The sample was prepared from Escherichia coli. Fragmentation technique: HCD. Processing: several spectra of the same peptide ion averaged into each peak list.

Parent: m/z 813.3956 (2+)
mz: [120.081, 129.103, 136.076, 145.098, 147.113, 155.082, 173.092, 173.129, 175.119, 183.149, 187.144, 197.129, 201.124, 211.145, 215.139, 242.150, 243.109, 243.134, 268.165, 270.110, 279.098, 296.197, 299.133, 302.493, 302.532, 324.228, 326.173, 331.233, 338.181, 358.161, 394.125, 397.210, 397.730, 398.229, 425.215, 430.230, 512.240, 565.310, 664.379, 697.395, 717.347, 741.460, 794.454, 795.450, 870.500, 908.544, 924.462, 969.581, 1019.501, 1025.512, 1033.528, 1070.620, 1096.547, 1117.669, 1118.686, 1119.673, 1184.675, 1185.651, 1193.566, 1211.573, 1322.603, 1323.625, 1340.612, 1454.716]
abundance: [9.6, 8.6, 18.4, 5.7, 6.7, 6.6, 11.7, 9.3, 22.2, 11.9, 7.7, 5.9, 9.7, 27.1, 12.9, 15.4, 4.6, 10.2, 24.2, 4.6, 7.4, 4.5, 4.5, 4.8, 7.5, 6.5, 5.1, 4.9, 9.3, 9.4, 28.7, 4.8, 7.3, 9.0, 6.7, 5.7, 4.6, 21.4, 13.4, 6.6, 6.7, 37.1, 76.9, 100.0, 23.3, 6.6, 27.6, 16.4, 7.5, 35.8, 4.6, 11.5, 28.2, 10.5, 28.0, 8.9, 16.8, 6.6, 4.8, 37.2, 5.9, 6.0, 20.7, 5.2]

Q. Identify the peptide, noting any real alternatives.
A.
- ATLEDATEMVNLYR	near certain, 99%

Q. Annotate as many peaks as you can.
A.
  1211.573 y10
  1025.512 y8
  1096.547 y9
  924.462 y7
  268.165 b3-H2O
  175.119 y1
  565.310 y4
  1340.612 y11
  136.076 imm Y
  664.379 y5
  215.139 int TL
  173.092 b2
  243.134 int LE
  358.161 int LED
  338.181 y2
  187.144 int TL-CO
  155.082 b2-H2O
  1323.625 y11-H2O+i
  1322.603 y11-H2O
  197.129 int TL-H2O
  145.098 a2
  1193.566 y10-H2O
  397.210 b4-H2O
  512.240 b5-H2O

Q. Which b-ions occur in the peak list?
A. b2.

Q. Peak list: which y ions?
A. y1, y2, y4, y5, y7, y8, y9, y10 and y11.

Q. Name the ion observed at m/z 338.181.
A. For m/z 338.181, the assignment is y2: the last 2 residues (YR), charge 1+.

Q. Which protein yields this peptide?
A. 2-oxoglutarate dehydrogenase E1 component (sucA, P0AFG3), residues 497 to 510.